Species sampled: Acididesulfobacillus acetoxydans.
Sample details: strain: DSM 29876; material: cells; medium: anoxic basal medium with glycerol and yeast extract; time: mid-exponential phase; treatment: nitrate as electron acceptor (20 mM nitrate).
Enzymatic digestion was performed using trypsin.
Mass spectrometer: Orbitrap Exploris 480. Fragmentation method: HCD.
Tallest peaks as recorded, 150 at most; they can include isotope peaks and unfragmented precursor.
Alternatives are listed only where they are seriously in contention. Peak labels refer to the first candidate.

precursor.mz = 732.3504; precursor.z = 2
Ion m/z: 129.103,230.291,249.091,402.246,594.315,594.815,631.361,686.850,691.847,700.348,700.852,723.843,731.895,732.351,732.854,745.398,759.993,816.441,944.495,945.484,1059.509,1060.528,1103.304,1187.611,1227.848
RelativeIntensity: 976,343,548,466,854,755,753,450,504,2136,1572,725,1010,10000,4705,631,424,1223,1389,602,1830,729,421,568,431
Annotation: 402.246 [y3] | 631.361 [y5] | 745.398 [y6] | 816.441 [y7] | 944.495 [y8] | 1059.509 [y9] | 1187.611 [y10] | 594.315 [y10^2] | 249.091 [a2] | 700.348 [p-CH4SO^2] | 723.843 [p-NH3^2] | 732.351 [p^2] | 594.815 [y10^2 13C] | 700.852 [p-CH4SO^2 13C] | 732.854 [p^2 13C]
Match: M(ox)EKDQANTQLNR
How sure: firm
Alternatives: none close
Calculated monoisotopic mass: 1462.6834 Da; Share of listed intensity explained: 83%; Cleavages seen: 7 of 11; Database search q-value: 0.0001; Protein match: Histidine biosynthesis bifunctional protein HisIE (hisI, A0A8S0WQ58); Neutral mass: 1462.686 Da; Order taken from the database: M1-E2, T8-Q9, L10-R12